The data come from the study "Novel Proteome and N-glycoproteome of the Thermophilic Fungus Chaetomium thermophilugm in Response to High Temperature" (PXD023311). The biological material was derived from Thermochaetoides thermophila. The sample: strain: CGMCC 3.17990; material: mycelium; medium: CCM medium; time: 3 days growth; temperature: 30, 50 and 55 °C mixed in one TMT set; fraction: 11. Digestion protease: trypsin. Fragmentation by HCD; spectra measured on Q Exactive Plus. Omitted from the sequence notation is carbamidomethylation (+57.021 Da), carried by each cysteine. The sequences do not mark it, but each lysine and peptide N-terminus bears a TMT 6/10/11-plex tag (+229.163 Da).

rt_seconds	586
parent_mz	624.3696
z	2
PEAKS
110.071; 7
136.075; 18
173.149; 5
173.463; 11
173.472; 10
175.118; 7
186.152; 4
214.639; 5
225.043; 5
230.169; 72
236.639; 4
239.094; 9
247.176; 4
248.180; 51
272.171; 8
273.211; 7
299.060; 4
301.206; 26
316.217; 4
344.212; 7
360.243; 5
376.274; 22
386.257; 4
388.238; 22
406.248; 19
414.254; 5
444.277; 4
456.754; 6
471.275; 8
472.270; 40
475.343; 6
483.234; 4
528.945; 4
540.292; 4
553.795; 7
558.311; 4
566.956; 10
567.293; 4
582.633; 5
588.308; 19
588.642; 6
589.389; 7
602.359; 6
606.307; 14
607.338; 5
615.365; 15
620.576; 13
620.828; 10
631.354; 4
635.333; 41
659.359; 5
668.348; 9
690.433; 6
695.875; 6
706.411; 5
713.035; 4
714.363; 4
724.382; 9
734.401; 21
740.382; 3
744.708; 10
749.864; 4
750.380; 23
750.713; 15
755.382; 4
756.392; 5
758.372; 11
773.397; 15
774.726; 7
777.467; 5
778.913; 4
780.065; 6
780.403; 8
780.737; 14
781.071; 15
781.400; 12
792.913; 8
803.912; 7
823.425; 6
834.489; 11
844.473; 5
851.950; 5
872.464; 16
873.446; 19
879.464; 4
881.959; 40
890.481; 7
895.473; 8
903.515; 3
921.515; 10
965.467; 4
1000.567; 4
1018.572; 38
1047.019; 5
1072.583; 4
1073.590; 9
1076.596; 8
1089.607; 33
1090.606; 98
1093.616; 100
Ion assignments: 230.169 -> whole tag | 376.274 -> y1 | 386.257 -> a2 | 414.254 -> b2 | 471.275 -> b3 | 475.343 -> y2 | 540.292 -> b4-H2O | 558.311 -> b4 | 589.389 -> y3 | 615.365 -> precursor-H2O 2+ | 659.359 -> b5 | 690.433 -> y4 | 755.382 -> b6-H2O | 773.397 -> b6 | 777.467 -> y5 | 834.489 -> y6 | 844.473 -> a7 | 872.464 -> b7 | 903.515 -> y7-H2O | 921.515 -> y7
Ranking:
  PSGSTNVK [fairly confident, 90%]
Molecular formula: C48[13C]8H96N12[15N]2O17; Intensity explained: 18%; Bonds covered: 7 of 7; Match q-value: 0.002